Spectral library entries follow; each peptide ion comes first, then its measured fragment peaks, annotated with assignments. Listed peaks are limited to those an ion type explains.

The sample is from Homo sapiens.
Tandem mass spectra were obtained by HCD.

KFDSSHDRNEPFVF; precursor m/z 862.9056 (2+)
[245.128, 24.53] [internal PF]  [344.194, 16.13] [internal PFV]  [391.197, 8.05] [b3]  [509.274, 21.60] [y4]  [608.766, 22.07] [b10++]
[648.788, 9.00] [b11-NH3++]  [657.300, 30.37] [b11++]  [716.311, 15.11] [y12-H2O++]  [722.323, 8.91] [b12-NH3++]  [730.833, 86.64] [b12++]
[771.854, 30.51] [b13-NH3++]  [780.365, 100.00] [b13++]  [817.350, 8.29] [b7]  [853.894, 19.06] [p-H2O++]  [854.399, 29.53] [p-NH3++]
[908.456, 15.23] [y7]  [1023.482, 9.00] [y8]  [1160.530, 8.58] [y9]  [1216.532, 48.44] [b10]  [1247.603, 17.19] [y10]
[1334.619, 8.47] [y11]  [1449.619, 8.83] [y12]
Probability correct: 99%

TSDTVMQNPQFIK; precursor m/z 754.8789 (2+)
[120.081, 8.98] [imm. F]  [129.103, 16.38] [y1-H2O]  [130.087, 10.21] [y1-NH3]  [147.113, 17.67] [y1]  [161.093, 8.11] [a2]
[189.088, 32.47] [b2]  [217.083, 19.22] [internal DT]  [226.120, 15.12] [internal PQ]  [260.198, 18.23] [y2]  [286.105, 33.09] [b3-H2O]
[304.116, 34.49] [b3]  [373.188, 18.28] [internal PQF]  [387.151, 43.76] [b4-H2O]  [405.162, 29.84] [b4]  [407.267, 18.30] [y3]
[486.220, 24.71] [b5-H2O]  [504.229, 15.06] [b5]  [632.378, 69.19] [y5]  [857.450, 21.29] [y7-NH3]  [874.489, 42.60] [y7]
[1005.525, 100.00] [y8]  [1104.578, 25.72] [y9]  [1205.636, 19.60] [y10]  [1320.669, 8.27] [y11]
Probability correct: 99%

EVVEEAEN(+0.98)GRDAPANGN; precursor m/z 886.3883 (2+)
[102.055, 7.60] [a1]  [201.123, 48.73] [a2]  [211.107, 8.27] [b2-H2O]  [229.118, 100.00] [b2]  [259.092, 18.71] [internal EE]
[287.098, 20.69] [y3-NH3]  [304.124, 23.16] [y3]  [310.175, 24.04] [b3-H2O]  [328.186, 18.55] [b3]  [330.128, 10.49] [internal EEA]
[358.159, 22.71] [internal VEE]  [429.196, 7.68] [internal VEEA]  [439.218, 7.11] [b4-H2O]  [455.186, 15.37] [y5-NH3]  [457.227, 12.79] [b4]
[472.214, 71.78] [y5]  [558.238, 6.80] [y11++]  [586.270, 8.42] [b5]  [657.305, 7.50] [b6]  [871.399, 14.40] [y9]
[969.399, 7.42] [y10-NH3]  [986.425, 32.47] [y10]  [1098.448, 6.61] [y11-NH3]  [1115.468, 25.42] [y11]  [1186.506, 23.19] [y12]
[1229.529, 6.54] [b11]  [1300.568, 25.34] [b12]  [1315.550, 15.58] [y13]  [1444.593, 12.87] [y14]  [1468.659, 6.72] [b14]
Probability correct: 99%